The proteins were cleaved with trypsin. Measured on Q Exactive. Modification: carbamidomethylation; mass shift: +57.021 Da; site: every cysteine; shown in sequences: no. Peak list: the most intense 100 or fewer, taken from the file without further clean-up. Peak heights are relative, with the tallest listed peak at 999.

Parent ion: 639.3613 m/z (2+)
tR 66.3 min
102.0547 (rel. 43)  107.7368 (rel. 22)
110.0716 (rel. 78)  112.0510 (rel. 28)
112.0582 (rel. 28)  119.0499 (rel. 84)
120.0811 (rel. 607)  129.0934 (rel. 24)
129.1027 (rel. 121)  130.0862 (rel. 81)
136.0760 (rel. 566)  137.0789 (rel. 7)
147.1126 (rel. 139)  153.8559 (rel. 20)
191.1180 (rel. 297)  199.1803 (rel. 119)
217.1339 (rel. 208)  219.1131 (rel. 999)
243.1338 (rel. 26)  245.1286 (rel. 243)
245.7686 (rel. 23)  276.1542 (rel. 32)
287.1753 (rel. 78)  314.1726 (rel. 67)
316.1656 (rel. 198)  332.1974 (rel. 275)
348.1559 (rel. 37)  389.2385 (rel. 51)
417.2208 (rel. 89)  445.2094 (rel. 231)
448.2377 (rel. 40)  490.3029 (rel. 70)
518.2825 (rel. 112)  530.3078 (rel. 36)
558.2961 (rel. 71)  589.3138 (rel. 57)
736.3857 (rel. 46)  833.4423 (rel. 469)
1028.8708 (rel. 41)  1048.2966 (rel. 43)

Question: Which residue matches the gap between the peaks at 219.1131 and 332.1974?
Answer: Delta = 113.0843; match: leucine or isoleucine (L/I) (residue mass 113.0841).

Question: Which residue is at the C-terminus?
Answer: K, lysine.

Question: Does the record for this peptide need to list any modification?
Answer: None to report.

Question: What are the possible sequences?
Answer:
#1 FALIPFAELEK 99%

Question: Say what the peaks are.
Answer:
- 147.1126: y1
- 276.1542: y2
- 389.2385: y3
- 518.2825: y4
- 589.3138: y5
- 736.3857: y6
- 833.4423: y7
- 417.2208: y7²⁺
- 530.3078: y9²⁺
- 219.1131: b2
- 332.1974: b3
- 129.1027: y1-H2O
- 130.0862: y1-NH3
- 191.1180: a2
- 217.1339: int. PF-CO
- 243.1338: int. EL
- 245.1286: int. PF
- 314.1726: int. AEL
- 316.1656: int. PFA
- 348.1559: int. FAE
- 445.2094: int. PFAE
- 102.0547: imm. E
- 120.0811: imm. F

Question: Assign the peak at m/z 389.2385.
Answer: What appears at m/z 389.2385 is y3, namely the last 3 residues (LEK), charge 1+.

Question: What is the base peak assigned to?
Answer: The peak at m/z 219.1131 is the ion b2, which here means the first 2 residues (FA), charge 1+.

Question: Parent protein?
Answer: DNA 3'-5' helicase (HMPREF9195_02220, A0AA87TE10, Treponema medium), residues 30 to 40 (shared; other genes: 1).

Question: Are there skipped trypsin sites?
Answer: Missed cleavages: none.